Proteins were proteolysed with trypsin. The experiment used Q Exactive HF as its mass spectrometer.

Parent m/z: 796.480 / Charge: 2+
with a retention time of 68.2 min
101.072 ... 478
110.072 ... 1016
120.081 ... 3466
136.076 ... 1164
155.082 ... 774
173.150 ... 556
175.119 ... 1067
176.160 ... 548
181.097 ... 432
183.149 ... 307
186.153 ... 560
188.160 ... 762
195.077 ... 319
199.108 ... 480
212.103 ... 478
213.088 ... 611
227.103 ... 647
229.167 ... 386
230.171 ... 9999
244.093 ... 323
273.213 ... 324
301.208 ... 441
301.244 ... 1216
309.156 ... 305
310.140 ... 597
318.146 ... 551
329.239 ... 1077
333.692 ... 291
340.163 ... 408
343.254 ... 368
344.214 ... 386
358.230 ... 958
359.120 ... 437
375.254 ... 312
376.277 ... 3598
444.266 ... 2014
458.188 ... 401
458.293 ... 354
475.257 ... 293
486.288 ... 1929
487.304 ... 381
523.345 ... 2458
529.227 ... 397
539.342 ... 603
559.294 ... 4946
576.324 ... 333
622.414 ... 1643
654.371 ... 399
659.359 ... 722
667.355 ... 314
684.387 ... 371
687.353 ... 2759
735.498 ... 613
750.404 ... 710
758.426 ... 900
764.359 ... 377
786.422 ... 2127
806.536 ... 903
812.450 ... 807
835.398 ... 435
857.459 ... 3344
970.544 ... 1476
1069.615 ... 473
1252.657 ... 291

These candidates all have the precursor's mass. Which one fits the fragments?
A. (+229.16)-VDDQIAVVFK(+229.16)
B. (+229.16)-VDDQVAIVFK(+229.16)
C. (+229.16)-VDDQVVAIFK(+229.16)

(+229.16)-VDDQVAIVFK(+229.16), labeled B. b and y ions that find a matching peak: 9 for A, 13 for B and 9 for C.

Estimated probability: 99%
Peak identities: immonium Q at 101.072 | immonium F at 120.081 | intact tag at 230.171 | internal DQ at 244.093 | a1 at 301.244 | b1 at 329.239 | internal DDQ at 359.120 | y1 at 376.277 | b2 at 444.266 | internal DDQV at 458.188 | y2 at 523.345 | b3 at 559.294 | y3 at 622.414 | a4 at 659.359 | b4 at 687.353 | y4 at 735.498 | a5 at 758.426 | b5 at 786.422 | y5 at 806.536 | b6 at 857.459 | b7 at 970.544 | b8 at 1069.615